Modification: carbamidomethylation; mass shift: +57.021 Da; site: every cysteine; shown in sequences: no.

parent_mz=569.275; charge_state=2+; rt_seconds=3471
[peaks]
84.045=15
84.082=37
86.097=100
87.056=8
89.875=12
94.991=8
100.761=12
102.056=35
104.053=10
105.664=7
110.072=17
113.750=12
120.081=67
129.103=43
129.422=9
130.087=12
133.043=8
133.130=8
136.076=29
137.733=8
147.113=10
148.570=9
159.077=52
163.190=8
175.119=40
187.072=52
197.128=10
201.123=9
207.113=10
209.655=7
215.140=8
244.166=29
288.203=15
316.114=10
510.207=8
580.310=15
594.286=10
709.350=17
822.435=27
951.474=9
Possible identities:
* DAELEYELR, firm, 99%
Mods: none
Chemical formula: C49H76N12O19
Monoisotopic mass: 1136.5350 Da
Share of listed intensity explained: 51%
Bond coverage: 6 of 8
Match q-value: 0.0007
Measured neutral mass: 1136.535 Da
Explained peaks: {"84.05": "imm E-18", "86.10": "imm L/I", "102.06": "imm E", "136.08": "imm Y", "159.08": "a2", "175.12": "y1", "187.07": "b2", "288.20": "y2", "316.11": "b3", "580.31": "y4", "709.35": "y5", "822.44": "y6", "951.47": "y7"}

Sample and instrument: Enzyme: trypsin. Spectrometer: Q Exactive.